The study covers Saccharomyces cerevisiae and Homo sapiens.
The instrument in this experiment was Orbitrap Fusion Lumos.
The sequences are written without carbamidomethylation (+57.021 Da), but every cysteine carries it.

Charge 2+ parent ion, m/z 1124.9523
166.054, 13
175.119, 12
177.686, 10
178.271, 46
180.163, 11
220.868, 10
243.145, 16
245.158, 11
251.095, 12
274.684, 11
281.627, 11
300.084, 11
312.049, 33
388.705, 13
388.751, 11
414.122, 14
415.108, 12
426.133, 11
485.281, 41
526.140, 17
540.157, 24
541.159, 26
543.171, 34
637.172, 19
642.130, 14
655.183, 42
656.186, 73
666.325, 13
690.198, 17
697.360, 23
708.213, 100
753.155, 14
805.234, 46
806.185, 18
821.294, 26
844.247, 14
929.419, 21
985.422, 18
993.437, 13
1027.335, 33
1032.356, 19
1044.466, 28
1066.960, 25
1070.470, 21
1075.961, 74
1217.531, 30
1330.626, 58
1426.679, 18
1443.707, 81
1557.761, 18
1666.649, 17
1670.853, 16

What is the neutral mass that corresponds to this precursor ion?
By the relation M = (m/z − 1.00728) × 2, M is 2247.890 Da.

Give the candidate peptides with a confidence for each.
1) NKKNPDEDEFLINS(ph)DDEM(ox) | 0.99

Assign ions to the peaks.
166.054,y1+ +M(ox)
806.185,y6+
1032.356,y8+ +LI
243.145,b2+ +NK
485.281,b4+ +KN
697.360,b6+ +PD
1070.470,b9+ +EDE
1217.531,b10+ +F
1330.626,b11+ +L
1443.707,b12+ +I
1557.761,b13+ +N
708.213,y6-H3PO4+
821.294,y7-H3PO4+
1666.649,y14-H3PO4+
1426.679,b12-NH3+
993.437,b17-H3PO4++
1075.961,precursor-H3PO4++

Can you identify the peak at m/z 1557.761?
The ion b13+ accounts for m/z 1557.761: the first 13 residues (NKKNPDEDEFLIN), charge 1+.

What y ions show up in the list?
y1, y6 and y8.

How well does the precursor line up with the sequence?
+1.0 ppm, based on a calculated m/z of 1124.9512.

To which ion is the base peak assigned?
m/z 708.213 = y6-H3PO4+; the last 6 residues (NSDDEM), charge 1+ after loss of phosphoric acid.